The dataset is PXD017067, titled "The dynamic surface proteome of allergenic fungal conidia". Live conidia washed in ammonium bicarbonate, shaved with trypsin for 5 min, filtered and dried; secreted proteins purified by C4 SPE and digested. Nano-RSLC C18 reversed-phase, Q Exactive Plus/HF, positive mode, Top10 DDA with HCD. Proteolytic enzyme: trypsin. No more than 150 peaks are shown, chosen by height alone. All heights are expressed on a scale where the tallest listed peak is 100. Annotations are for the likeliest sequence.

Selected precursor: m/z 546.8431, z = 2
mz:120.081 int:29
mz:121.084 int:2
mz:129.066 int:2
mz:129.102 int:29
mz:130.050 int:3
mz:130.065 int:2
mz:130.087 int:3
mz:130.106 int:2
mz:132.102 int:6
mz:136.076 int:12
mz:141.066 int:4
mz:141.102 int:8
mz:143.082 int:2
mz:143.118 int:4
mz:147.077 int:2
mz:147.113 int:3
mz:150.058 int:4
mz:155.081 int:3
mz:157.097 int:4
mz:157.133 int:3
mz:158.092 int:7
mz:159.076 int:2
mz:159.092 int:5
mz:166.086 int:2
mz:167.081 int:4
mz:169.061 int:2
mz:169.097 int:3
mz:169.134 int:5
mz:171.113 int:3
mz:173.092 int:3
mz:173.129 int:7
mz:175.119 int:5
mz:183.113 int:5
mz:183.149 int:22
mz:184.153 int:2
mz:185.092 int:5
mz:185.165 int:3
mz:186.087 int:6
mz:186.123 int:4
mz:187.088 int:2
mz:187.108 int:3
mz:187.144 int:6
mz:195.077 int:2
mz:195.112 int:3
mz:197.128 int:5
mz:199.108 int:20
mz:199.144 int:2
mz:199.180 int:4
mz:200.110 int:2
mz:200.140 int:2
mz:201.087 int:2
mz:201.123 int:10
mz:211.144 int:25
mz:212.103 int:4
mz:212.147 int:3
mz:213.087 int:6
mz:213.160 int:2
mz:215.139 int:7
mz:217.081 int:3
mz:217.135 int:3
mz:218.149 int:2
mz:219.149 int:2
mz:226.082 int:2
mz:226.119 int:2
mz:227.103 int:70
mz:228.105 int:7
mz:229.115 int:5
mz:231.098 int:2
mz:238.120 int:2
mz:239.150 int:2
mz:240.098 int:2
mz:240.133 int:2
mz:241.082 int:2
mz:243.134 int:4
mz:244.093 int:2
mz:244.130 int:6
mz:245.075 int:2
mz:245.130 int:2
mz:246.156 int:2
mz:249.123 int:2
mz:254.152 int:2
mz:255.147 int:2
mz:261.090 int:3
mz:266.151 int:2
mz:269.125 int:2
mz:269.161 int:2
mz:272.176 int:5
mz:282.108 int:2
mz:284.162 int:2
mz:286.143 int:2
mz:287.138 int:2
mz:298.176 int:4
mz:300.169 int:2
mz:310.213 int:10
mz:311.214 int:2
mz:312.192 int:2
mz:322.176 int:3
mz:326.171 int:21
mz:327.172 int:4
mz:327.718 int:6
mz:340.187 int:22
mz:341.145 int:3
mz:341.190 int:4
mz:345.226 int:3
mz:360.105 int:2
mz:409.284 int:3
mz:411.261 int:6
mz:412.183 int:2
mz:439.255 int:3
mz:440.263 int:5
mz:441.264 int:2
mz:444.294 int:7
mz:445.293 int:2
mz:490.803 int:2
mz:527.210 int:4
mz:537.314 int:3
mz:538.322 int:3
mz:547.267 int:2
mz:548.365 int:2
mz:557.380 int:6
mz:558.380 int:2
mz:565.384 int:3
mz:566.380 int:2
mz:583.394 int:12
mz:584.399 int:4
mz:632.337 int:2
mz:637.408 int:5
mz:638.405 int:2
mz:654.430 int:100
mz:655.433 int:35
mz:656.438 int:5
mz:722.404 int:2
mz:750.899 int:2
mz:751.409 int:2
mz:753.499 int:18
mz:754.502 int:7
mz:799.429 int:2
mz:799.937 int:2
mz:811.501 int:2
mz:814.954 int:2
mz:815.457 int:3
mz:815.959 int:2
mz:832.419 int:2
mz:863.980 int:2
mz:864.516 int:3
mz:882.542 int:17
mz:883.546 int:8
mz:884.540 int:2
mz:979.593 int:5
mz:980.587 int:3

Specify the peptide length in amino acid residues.
A total of 10 residues.

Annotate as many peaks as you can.
246.156 y_2; 345.226 y_3; 444.294 y_4; 557.380 y_5; 654.430 y_6; 327.718 y_6++; 753.499 y_7; 882.542 y_8; 979.593 y_9; 211.144 b_2; 340.187 b_3; 439.255 b_4; 637.408 y_6-NH3; 322.176 b_3-H2O; 183.149 a_2; 312.192 a_3; 411.261 a_4; 310.213 internal-VPI; 326.171 internal-PEV; 409.284 internal-VPIV; 565.384 internal-PIVVR; 184.153 a_2 13C; 212.147 b_2 13C; 311.214 internal-VPI 13C; 327.172 internal-PEV 13C; 341.190 b_3 13C; 445.293 y_4 13C; 558.380 y_5 13C; 655.433 y_6 13C; 656.438 y_6 13C2; 754.502 y_7 13C; 883.546 y_8 13C

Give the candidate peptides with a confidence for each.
{"LPEVPIVVRA": "firm"}

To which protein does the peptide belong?
Large ribosomal subunit protein uL15 (AA0117_g11396, A0A177D6U9, Alternaria alternata), residues 117 to 126.

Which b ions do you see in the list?
b2, b3 and b4.